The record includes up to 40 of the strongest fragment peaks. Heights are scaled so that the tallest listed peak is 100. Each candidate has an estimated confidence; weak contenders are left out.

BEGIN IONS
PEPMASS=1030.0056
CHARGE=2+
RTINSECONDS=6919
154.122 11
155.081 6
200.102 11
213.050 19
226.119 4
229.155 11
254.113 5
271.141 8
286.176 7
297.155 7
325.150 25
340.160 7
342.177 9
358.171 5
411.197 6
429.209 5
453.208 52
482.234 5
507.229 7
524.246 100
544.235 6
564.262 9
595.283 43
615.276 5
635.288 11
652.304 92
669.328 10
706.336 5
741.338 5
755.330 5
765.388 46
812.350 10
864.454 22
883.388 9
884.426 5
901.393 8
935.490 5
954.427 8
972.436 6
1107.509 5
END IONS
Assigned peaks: [(564.262, "y7"), (706.336, "y9"), (200.102, "b2"), (271.141, "b3"), (342.177, "b4"), (669.328, "b8"), (254.113, "b3-17"), (325.150, "b4-17"), (453.208, "b5-17"), (524.246, "b6-17"), (595.283, "b7-17"), (652.304, "b8-17"), (765.388, "b9-17"), (864.454, "b10-17"), (935.490, "b11-17")]
Assignment: QAAAQAAGLVAGGSEAAAGTGAAST
ID confidence: 0.90
PTMs: none | Elemental formula: C83H139N27O34 | Theoretical neutral mass: 2057.9978 Da | Error: -0.5 ppm | Share of listed intensity explained: 71% | Cleavages seen: 6 of 24 | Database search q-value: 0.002 | Source protein: Uncharacterized protein (CHLRE_06g283350v5, A0A2K3DPT3) | Position in protein: 108-132 | Measured neutral mass: 2057.997 Da

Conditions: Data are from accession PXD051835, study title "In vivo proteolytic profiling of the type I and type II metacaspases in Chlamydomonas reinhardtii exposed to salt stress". Species sampled: Chlamydomonas reinhardtii. Protease for the digest: trypsin. Instrument for these spectra: Q Exactive HF.